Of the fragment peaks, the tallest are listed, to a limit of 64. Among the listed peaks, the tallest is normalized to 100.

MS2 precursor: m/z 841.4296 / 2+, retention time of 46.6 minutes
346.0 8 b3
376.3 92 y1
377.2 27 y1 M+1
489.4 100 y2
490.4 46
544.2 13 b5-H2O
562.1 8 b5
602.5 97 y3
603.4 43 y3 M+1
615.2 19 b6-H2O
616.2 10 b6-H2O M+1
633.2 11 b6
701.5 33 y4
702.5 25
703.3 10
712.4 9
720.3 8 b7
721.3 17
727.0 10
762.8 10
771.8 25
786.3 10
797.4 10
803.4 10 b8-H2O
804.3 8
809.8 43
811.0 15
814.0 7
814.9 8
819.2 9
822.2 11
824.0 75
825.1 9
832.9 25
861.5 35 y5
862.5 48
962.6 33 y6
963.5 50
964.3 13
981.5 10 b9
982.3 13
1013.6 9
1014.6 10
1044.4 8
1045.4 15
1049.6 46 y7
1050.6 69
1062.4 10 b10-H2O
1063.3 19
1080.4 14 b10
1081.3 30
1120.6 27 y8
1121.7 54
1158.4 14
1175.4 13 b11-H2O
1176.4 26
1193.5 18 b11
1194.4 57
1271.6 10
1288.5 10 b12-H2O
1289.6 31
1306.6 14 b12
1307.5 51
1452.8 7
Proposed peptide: TEDSEASTC[Carbamidomethyl]VIIK[TMT6plex] (confidence 99%)
Monoisotopic mass: 1680.8443 Da
Backbone bonds with an ion: 9 of 12
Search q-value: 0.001
From protein: Prolyl endopeptidase-like (PREPL, Q4J6C6)
Residues: 176-188
Taxon: Homo sapiens

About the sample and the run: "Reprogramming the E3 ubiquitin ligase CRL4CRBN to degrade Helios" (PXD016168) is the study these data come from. Organism of origin: Homo sapiens. The digesting enzyme was trypsin. The fragmentation method was CID, and the measurements were made on Orbitrap Fusion Lumos. The fragment scans are low resolution (about ±0.5 m/z).